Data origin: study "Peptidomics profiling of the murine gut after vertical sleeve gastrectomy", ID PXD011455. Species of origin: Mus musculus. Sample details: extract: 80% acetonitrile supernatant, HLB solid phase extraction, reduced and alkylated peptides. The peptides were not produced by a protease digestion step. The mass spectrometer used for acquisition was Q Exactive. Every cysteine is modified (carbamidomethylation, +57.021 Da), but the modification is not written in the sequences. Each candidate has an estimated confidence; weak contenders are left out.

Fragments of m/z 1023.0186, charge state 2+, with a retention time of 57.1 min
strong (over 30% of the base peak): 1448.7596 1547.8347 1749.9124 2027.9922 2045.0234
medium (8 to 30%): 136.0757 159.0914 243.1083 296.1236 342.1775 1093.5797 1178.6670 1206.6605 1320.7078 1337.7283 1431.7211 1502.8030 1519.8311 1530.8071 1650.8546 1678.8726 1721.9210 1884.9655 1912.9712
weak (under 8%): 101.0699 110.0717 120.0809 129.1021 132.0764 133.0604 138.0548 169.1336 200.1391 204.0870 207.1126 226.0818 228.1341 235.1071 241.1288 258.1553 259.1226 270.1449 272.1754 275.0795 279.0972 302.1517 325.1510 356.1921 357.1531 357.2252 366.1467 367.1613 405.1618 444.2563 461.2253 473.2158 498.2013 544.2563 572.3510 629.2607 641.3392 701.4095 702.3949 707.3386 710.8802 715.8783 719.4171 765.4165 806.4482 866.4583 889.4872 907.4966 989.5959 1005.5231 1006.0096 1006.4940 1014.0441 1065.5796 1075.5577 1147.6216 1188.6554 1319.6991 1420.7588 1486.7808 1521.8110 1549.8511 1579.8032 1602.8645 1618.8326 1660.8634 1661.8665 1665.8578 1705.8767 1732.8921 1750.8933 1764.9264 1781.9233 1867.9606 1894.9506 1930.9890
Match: TRVSKFSTWINQVMAYN (confidence 99%)
Modifications: none; Monoisotopic mass: 2044.0200 Da; Precursor error: +1.3 ppm; Matched intensity: 76%; Protein: Chymopasin (Ctrl, Q9ER05); Species: Mus musculus; Neutral mass: 2044.023 Da
Annotated peaks: imm(Q) 101.0699, imm(F) 120.0809, y1+ 133.0604, imm(Y) 136.0757, imm(W) 159.0914, int IN-CO 200.1391, int FS-CO 207.1126, int IN 228.1341, int FS 235.1071, b2-NH3+ 241.1288, int NQ 243.1083, b2+ 258.1553, y2-NH3+ 279.0972, y2+ 296.1236, int VMA 302.1517, int NQV 342.1775, int INQ 356.1921, b3+ 357.2252, int MAY 366.1467, y3+ 367.1613, b4+ 444.2563, int NQVM 473.2158, y4+ 498.2013, b5+ 572.3510, b6-H2O+ 701.4095, b6-NH3+ 702.3949, b12-H2O++ 715.8783, b6+ 719.4171, b13-H2O++ 765.4165, b7+ 806.4482, b15-H2O++ 866.4583, b8-H2O+ 889.4872, b8+ 907.4966, a9+ 1065.5796, b9-H2O+ 1075.5577, b9+ 1093.5797, a10+ 1178.6670, b10-H2O+ 1188.6554, b10+ 1206.6605, b11+ 1320.7078, a12+ 1420.7588, b12-NH3+ 1431.7211, b12+ 1448.7596, a13+ 1519.8311, b13-NH3+ 1530.8071, b13+ 1547.8347, b14-H2O+ 1660.8634, b14-H2O+ 13C 1661.8665, b14+ 1678.8726, a15+ 1721.9210, b15-NH3+ 1732.8921, b15+ 1749.9124, a16+ 1884.9655, b16-H2O+ 1894.9506, b16+ 1912.9712, precursor+ 2045.0234